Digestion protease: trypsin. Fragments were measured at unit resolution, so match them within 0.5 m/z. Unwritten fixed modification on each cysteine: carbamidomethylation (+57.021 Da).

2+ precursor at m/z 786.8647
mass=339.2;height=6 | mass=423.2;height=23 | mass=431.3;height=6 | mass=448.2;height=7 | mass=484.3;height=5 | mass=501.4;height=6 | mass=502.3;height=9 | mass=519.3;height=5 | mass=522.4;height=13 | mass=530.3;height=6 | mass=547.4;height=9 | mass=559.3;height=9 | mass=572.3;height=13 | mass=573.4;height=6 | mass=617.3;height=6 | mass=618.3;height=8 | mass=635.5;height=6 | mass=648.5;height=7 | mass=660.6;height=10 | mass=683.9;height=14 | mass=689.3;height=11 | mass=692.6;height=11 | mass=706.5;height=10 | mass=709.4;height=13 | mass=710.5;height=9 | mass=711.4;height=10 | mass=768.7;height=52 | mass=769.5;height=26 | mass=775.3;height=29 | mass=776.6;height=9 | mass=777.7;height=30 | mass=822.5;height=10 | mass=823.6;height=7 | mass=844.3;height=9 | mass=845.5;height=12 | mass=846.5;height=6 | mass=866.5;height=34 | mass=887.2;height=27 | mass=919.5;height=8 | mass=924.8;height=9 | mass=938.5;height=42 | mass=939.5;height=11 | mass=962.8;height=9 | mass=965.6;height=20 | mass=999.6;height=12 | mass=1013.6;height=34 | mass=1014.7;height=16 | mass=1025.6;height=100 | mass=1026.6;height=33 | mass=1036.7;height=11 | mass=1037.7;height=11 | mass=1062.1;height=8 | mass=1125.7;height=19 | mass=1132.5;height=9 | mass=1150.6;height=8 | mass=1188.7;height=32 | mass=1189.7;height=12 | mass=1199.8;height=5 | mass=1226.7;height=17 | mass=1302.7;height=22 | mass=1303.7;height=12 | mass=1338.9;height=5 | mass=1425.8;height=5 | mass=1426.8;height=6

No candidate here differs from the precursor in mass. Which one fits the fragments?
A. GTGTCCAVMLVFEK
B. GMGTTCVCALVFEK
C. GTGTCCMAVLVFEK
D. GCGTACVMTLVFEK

Answer: B

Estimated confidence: very strong, 99%
Annotation: y(3) +FEK = 423.2; y(4) +V = 522.4; y(5) +L = 635.5; y(6) +A = 706.5; y(7) +C = 866.5; y(8) +V = 965.6; y(9) +C = 1125.7; y(10) +T = 1226.7; b(5) = 448.2; b(9) = 938.5; b(11) +LV = 1150.6; b(13) +FE = 1426.8; y(5)-H2O = 617.3; y(5)-NH3 = 618.3; b(5)-NH3 = 431.3; b(7)-H2O = 689.3; b(11)-H2O = 1132.5; parent-H2O(2+) = 777.7; b(9) iso1 = 939.5